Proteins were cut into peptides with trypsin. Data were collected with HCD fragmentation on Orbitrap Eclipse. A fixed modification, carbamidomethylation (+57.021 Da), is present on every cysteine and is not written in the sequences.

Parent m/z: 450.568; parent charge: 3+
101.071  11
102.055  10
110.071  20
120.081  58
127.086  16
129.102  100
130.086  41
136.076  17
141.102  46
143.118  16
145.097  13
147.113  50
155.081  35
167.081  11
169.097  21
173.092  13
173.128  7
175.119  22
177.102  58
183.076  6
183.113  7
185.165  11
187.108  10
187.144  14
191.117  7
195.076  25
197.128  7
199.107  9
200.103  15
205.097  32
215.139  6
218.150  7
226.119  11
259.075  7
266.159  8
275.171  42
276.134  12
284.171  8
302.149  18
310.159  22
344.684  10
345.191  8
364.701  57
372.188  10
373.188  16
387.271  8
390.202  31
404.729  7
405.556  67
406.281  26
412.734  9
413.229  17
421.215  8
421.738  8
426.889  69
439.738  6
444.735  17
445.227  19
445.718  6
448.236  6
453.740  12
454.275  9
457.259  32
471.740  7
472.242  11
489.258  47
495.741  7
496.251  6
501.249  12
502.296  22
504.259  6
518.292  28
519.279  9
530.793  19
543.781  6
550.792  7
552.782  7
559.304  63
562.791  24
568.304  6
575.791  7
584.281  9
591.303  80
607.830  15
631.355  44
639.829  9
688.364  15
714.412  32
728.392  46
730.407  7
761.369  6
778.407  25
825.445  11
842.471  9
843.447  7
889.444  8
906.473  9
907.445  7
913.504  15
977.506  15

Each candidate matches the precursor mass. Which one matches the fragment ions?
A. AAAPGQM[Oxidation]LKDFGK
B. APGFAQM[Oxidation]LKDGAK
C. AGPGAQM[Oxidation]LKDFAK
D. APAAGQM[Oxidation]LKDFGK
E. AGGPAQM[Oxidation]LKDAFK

Chosen: B (APGFAQM[Oxidation]LKDGAK). A count of matched b and y ions gives 3 for A, 16 for B, 6 for C, 5 for D and 3 for E.

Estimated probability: 99%
Identified fragments: {"101.07": "Imm-Q", "120.08": "Imm-F", "129.10": "y1-H2O", "130.09": "y1-NH3", "141.10": "a2", "147.11": "y1", "169.10": "b2", "218.15": "y2", "226.12": "b3", "275.17": "y3", "276.13": "internal-GFA", "302.15": "internal-PGF", "345.19": "a4", "372.19": "y4-H2O", "373.19": "b4", "390.20": "y4", "421.74": "y8-CH4SO(2+)", "426.89": "y12(3+)", "444.74": "y8-H2O(2+)", "445.23": "y8-NH3(2+)", "453.74": "y8(2+)", "457.26": "y9-CH4SO(2+)", "472.24": "b9-NH3(2+)", "489.26": "y9(2+)", "501.25": "internal-PGFAQ", "518.29": "y5", "530.79": "y10-CH4SO(2+)", "559.30": "y11-CH4SO(2+)", "562.79": "y10(2+)", "591.30": "y11(2+)", "607.83": "y12-CH4SO(2+)", "639.83": "y12(2+)", "714.41": "y7-CH4SO", "778.41": "y7", "842.47": "y8-CH4SO", "889.44": "y8-NH3", "906.47": "y8", "913.50": "y9-CH4SO", "977.51": "y9"}